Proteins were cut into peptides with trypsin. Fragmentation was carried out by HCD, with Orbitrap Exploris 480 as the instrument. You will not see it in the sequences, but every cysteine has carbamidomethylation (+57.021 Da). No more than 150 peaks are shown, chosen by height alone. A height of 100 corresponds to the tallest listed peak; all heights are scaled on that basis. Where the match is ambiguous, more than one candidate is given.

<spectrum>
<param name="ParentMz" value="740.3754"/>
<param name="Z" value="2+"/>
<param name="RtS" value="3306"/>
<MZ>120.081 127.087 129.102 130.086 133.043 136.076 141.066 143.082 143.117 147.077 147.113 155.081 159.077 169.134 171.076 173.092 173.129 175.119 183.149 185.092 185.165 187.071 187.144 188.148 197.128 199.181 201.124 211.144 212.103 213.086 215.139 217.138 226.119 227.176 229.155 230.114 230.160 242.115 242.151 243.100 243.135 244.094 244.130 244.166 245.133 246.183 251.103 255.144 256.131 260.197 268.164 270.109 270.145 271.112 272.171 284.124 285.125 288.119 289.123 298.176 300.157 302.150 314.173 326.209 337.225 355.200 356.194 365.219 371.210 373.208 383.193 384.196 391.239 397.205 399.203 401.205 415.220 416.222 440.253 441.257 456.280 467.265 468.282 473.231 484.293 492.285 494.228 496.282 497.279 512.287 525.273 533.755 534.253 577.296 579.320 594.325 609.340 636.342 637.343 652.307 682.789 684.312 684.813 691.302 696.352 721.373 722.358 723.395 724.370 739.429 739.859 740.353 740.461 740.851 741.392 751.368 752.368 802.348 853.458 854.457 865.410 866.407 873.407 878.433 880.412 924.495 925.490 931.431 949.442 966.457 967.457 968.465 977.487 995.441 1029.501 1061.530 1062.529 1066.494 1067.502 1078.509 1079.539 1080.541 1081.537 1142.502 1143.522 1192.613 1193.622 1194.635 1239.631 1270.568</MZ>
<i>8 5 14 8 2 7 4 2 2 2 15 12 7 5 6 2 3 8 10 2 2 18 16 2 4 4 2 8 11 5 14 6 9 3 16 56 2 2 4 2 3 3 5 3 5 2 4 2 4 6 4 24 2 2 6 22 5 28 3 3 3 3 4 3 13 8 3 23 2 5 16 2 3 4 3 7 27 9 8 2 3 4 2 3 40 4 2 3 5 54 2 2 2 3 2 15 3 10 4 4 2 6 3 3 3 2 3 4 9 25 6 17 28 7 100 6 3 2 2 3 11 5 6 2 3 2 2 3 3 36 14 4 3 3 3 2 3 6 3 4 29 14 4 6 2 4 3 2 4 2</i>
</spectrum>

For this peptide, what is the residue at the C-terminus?
Lysine, K.

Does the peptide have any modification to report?
No, none.

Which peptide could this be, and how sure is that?
GETIITNDGSTMLK, probability 0.99

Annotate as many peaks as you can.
{"966.457": "y9", "1079.539": "y10", "288.119": "b3", "270.109": "b3-H2O", "187.071": "b2", "383.193": "b4-H2O", "147.113": "y1", "129.102": "y1-H2O", "967.457": "y9 13C", "1080.541": "y10 13C", "865.410": "y8", "636.342": "y6", "130.086": "y1-NH3", "401.205": "b4", "159.077": "a2", "751.368": "y7", "260.197": "y2", "373.208": "a4", "866.407": "y8 13C", "1081.537": "y10 13C2", "968.465": "y9 13C2", "637.343": "y6 13C", "492.285": "y4", "391.239": "y3", "496.282": "b5-H2O", "289.123": "b3 13C", "752.368": "y7 13C", "1062.529": "y10-H2O 13C", "1061.530": "y10-H2O", "384.196": "b4-H2O 13C", "579.320": "y5", "271.112": "b3-H2O 13C"}

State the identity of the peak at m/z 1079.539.
Ion y10 is the peak at m/z 1079.539: the last 10 residues (ITNDGSTMLK), charge 1+.

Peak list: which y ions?
y1, y2, y3, y4, y5, y6, y7, y8, y9 and y10.